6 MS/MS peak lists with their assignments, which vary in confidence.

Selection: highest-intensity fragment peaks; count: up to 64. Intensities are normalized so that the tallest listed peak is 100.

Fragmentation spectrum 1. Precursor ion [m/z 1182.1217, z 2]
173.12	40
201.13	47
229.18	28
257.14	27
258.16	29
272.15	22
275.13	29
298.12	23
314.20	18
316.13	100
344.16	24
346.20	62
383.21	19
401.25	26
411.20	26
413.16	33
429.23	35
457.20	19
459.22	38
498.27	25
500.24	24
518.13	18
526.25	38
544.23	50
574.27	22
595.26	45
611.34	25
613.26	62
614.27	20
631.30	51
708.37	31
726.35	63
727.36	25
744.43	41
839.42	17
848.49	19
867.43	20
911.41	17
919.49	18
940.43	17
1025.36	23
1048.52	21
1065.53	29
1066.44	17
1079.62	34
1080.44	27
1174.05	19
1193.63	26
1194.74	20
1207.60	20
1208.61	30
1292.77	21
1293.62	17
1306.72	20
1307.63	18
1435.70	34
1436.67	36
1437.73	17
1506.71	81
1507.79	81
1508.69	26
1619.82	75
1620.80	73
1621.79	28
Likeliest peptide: SLDLDSIIAE[Methyl]VKAQYEDIAQK
Confidence: 0.55
Could also be: SLDLDSIIAEVKAQYE[Methyl]DIAQK, probability 0.15; SLDLDSIIAEVK[Methyl]AQYEDIAQK, probability 0.15
Same sequence; the site is what is uncertain.
Peaks accounted for (first sequence): b3 316.13, y13 1506.71, y13 M+1 1507.79, y14 1619.82, y14 M+1 1620.80, b7-H2O 726.35, y3 346.20, b6-H2O 613.26, b6 631.30, b5 544.23, b2 201.13, b7 744.43, a2 173.12, y4 459.22, b5-H2O 526.25, y12 M+1 1436.67, b4 429.23, y12 1435.70, y2 275.13, y9 1065.53, y2-NH3 258.16, y2-H2O 257.14, a4 401.25, b4-H2O 411.20, y10 1193.63, b7-H2O M+1 727.36, b3-H2O 298.12, y5 574.27, y11 1292.77, y9-NH3 1048.52, y10 M+1 1194.74, b6-H2O M+1 614.27, y15(2+) 867.43, precursor-NH3(2+) 1174.05, y7-H2O 848.49, y11 M+1 1293.62, y9 M+1 1066.44, b8-H2O 839.42, b9-NH3 911.41

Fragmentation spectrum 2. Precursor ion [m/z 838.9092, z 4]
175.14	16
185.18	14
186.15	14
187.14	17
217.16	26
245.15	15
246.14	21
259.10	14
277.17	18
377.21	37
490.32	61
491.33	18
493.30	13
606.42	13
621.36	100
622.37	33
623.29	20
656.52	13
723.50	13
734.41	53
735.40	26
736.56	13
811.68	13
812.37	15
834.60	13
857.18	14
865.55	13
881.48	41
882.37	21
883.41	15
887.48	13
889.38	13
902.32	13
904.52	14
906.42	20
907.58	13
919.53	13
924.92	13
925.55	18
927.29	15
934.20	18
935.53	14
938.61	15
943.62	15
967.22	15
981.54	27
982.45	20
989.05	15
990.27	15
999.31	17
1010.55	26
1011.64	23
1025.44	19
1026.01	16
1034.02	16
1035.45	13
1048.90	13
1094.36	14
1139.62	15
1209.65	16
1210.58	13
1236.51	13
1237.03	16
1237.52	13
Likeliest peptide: VIE[Methyl]HIMEDLDTNADKQLSFEEFIMLMAR
Confidence: 0.80
Could also be: none found
Peaks accounted for: y5 621.36, y4 490.32, y6 734.41, y7 881.48, y3 377.21, y5 M+1 622.37, b8 or b17-H2O(2+) 981.54, y6 M+1 735.40, y8 1010.55, y2 246.14, y7 M+1 882.37, b16(2+) 934.20, b18(2+) 1034.02, y1 175.14, b10 1209.65, y9 1139.62, a2 185.18, b21(2+) 1236.51, b4 493.30, b5 606.42, precursor-H2O(4+) 834.60, b10 M+1 1210.58, b16-H2O(2+) 924.92

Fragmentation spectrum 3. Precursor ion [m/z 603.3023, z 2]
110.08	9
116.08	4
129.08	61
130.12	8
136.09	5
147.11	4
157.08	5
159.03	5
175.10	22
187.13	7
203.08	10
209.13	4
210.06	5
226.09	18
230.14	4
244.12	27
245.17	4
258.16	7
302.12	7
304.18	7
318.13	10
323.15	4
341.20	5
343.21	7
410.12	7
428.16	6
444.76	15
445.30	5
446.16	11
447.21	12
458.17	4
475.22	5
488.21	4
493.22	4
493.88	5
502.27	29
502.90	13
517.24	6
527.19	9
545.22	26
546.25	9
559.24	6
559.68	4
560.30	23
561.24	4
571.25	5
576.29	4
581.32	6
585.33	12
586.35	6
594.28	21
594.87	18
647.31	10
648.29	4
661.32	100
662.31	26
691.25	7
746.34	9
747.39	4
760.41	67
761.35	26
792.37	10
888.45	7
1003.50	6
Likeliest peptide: SDDKVTLE[Methyl]ER
Confidence: 0.80
Could also be: SDDKVTLEE[Methyl]R, probability 0.05
Same sequence; the site is what is uncertain.
Peaks accounted for (first sequence): y5 661.32, y6 760.41, y8(2+) 502.27, b5 545.22, y6 M+1 761.35, y5 M+1 662.31, y4 560.30, y1 or a2 175.10, precursor-H2O(2+) 594.28, y7(2+) 444.76, y3 447.21, b4 446.16, b3 318.13, b2 203.08, b5 M+1 546.25, b5-H2O 527.19, y7 888.45, y2 304.18, b4-H2O 428.16, a5 517.24, y1-H2O 157.08, y4 M+1 561.24

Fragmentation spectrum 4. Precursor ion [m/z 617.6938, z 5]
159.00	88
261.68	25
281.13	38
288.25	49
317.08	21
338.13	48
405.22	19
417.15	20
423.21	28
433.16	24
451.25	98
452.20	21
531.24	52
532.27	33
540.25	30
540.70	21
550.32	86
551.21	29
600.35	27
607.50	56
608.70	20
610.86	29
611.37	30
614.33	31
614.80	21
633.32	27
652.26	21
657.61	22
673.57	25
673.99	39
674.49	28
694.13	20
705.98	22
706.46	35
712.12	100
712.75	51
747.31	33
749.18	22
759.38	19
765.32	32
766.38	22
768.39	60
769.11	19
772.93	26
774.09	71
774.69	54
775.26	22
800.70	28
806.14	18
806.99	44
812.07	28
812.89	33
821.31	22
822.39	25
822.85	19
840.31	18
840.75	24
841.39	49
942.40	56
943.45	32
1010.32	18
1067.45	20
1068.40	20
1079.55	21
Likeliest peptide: EHGIITNWDDMEKIWHHTFYNELR
Confidence: 0.99
Could also be: none found
Peaks accounted for: W immonium 159.00, b5 550.32, y17(3+) 774.09, y7 942.40, y4 531.24, y6 841.39, y2 288.25, y15(3+) 673.99, b7-H2O 747.31, b7 765.32, y7 M+1 943.45, precursor-H2O(5+) 614.33, y8(2+) 540.25, b5 M+1 551.21, y18(3+) 812.07, b6-H2O 633.32, y12(2+) 822.39, y8 1079.55, y16(2+) 1067.45, y3 417.15, y15(2+) 1010.32

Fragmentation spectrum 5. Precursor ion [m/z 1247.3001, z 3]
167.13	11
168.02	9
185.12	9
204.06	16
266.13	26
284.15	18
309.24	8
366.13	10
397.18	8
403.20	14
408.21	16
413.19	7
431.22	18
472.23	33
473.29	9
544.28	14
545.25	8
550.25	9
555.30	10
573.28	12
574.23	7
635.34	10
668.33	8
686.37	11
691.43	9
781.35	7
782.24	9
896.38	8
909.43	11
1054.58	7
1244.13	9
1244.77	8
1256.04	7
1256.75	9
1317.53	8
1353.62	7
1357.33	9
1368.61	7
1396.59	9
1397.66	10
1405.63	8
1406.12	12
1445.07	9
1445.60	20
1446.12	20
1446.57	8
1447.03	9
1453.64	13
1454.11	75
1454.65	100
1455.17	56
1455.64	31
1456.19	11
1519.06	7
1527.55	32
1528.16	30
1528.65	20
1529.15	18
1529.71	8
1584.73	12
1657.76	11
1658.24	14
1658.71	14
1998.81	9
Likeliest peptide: no peptide assigned

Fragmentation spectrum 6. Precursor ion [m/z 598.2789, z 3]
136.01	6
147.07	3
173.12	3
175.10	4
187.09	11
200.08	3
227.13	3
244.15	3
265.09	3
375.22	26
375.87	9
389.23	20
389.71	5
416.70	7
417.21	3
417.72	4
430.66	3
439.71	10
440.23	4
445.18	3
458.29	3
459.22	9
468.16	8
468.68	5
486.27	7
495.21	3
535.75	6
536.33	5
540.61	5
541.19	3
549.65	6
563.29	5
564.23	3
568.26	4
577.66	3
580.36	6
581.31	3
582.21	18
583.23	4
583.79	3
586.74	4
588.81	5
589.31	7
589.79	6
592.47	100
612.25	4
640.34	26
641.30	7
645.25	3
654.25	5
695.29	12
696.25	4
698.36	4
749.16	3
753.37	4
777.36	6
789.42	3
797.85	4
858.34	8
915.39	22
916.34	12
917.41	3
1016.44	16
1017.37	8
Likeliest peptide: SRELPGHTGYLSC[Carbamidomethyl]C[Carbamidomethyl]R
Confidence: 0.99
Could also be: none found
Peaks accounted for: precursor-H2O(3+) 592.47, b6 640.34, y7 915.39, b7(2+) 389.23, y4 582.21, y8 1016.44, y5 695.29, y7 M+1 916.34, b3(2+) 187.09, b8(2+) 439.71, b9-H2O(2+) 459.22, y6 858.34, y8 M+1 1017.37, b4 486.27, b6 M+1 641.30, b7 777.36, Y immonium 136.01, y11(2+) 654.25, y5 M+1 696.25, y1 175.10, b2-NH3 227.13, y3 495.21, b2 244.15

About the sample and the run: The analysed material came from Homo sapiens. Pilot clinical proteomics study testing whether proteins measured in residual ThinPrep cervical cytology samples (notably MCM3 and EVPL) can discriminate women with no lesion (NILM), ASC-US and low-grade lesion or worse (≥LSIL). These runs are the label-free DDA shotgun analyses of individual patient ThinPrep samples, measured in monthly batches on two Orbitrap instruments; targeted PRM was used for quantification. The peptides result from digestion with trypsin. Fragments were measured at unit resolution, so match them within 0.5 m/z.